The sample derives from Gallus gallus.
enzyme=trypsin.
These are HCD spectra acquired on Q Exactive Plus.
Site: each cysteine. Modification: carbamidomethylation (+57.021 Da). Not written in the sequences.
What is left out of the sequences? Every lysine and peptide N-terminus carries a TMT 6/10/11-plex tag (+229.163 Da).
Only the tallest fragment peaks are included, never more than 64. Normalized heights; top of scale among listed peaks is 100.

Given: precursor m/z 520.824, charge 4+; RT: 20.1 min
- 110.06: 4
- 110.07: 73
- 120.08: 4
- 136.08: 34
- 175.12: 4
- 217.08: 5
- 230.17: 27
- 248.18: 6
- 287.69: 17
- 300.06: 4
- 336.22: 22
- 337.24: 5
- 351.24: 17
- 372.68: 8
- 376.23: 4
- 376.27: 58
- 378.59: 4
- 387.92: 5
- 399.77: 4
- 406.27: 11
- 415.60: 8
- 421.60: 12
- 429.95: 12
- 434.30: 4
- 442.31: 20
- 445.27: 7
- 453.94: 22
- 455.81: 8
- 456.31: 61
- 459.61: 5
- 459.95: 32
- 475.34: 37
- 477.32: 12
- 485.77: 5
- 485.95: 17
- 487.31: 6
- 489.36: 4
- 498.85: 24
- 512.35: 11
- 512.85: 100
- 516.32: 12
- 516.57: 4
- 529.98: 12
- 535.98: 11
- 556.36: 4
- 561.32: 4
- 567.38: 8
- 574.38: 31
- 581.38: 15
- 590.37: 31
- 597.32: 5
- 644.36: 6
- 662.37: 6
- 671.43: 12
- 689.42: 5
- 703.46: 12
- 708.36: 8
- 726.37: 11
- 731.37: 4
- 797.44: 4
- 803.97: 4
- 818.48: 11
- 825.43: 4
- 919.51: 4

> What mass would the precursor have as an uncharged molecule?
Result 2079.267 Da; calc: (m/z − 1.00728) × 4.

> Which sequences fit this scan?
NKPILHTDLDVK
Match confidence: confident

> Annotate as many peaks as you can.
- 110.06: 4 [unknown]
- 110.07: 73 [Imm-H]
- 120.08: 4 [unknown]
- 136.08: 34 [unknown]
- 175.12: 4 [unknown]
- 217.08: 5 [int. TD]
- 230.17: 27 [tag ion]
- 248.18: 6 [unknown]
- 287.69: 17 [unknown]
- 300.06: 4 [unknown]
- 336.22: 22 [unknown]
- 337.24: 5 [unknown]
- 351.24: 17 [b2²⁺]
- 372.68: 8 [unknown]
- 376.23: 4 [unknown]
- 376.27: 58 [y1]
- 378.59: 4 [unknown]
- 387.92: 5 [b6³⁺]
- 399.77: 4 [b3²⁺]
- 406.27: 11 [unknown]
- 415.60: 8 [unknown]
- 421.60: 12 [b7³⁺]
- 429.95: 12 [unknown]
- 434.30: 4 [unknown]
- 442.31: 20 [unknown]
- 445.27: 7 [unknown]
- 453.94: 22 [unknown]
- 455.81: 8 [unknown]
- 456.31: 61 [b4²⁺]
- 459.61: 5 [unknown]
- 459.95: 32 [b8³⁺]
- 475.34: 37 [y2]
- 477.32: 12 [unknown]
- 485.77: 5 [unknown]
- 485.95: 17 [unknown]
- 487.31: 6 [unknown]
- 489.36: 4 [unknown]
- 498.85: 24 [unknown]
- 512.35: 11 [unknown]
- 512.85: 100 [b5²⁺]
- 516.32: 12 [precursor-H2O⁴⁺]
- 516.57: 4 [precursor-NH3⁴⁺]
- 529.98: 12 [unknown]
- 535.98: 11 [b10³⁺]
- 556.36: 4 [unknown]
- 561.32: 4 [unknown]
- 567.38: 8 [unknown]
- 574.38: 31 [unknown]
- 581.38: 15 [b6²⁺]
- 590.37: 31 [y3]
- 597.32: 5 [unknown]
- 644.36: 6 [unknown]
- 662.37: 6 [unknown]
- 671.43: 12 [unknown]
- 689.42: 5 [b8²⁺]
- 703.46: 12 [y4]
- 708.36: 8 [unknown]
- 726.37: 11 [unknown]
- 731.37: 4 [unknown]
- 797.44: 4 [unknown]
- 803.97: 4 [unknown]
- 818.48: 11 [y5]
- 825.43: 4 [unknown]
- 919.51: 4 [unknown]